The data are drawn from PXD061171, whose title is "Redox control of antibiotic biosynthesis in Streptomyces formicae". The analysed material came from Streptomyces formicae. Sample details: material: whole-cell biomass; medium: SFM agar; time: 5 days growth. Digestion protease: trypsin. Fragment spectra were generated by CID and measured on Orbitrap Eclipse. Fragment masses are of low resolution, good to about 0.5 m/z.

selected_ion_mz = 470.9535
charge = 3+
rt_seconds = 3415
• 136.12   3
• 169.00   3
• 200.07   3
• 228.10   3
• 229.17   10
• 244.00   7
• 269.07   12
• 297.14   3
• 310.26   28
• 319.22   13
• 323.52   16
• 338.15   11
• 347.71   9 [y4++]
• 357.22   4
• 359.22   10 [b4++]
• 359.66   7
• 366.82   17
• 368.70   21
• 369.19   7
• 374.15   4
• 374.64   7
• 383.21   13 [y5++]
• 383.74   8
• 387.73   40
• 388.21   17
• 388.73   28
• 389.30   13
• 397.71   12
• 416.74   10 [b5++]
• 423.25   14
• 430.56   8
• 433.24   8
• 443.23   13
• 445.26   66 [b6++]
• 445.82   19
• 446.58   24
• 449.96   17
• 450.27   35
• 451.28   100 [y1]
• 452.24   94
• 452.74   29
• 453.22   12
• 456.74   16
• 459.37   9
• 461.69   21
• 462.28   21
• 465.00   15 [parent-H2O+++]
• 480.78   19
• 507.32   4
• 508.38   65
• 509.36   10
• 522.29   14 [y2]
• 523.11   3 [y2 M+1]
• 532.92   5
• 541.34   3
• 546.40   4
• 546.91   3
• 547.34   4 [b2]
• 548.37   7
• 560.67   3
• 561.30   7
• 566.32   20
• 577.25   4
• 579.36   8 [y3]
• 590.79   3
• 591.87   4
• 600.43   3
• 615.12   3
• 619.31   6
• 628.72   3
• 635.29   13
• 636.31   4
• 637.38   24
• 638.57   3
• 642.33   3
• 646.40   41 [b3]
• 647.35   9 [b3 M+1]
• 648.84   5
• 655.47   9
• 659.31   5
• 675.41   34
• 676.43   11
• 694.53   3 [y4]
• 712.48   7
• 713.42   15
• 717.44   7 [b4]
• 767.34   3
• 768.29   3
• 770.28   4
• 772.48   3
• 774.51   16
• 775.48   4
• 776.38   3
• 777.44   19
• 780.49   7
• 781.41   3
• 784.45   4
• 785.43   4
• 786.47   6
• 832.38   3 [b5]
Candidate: (+304.21)-ELVADGAK(+304.21) (confidence 95%)
Mods: a TMTpro tag on the N-terminus and a TMTpro tag on K8; Formula: C50[13C]14H109N11[15N]4O19; Calculated mass: 1409.8375 Da; Error: +0.8 ppm; Backbone bonds with an ion: 6 of 7; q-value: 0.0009; Protein: 3-oxoacyl-[acyl-carrier protein] reductase (KY5_1748, A0A291Q5I7); Location: 26-33; Taxon: Streptomyces formicae; Order not fixed by the main ion series: E1-L2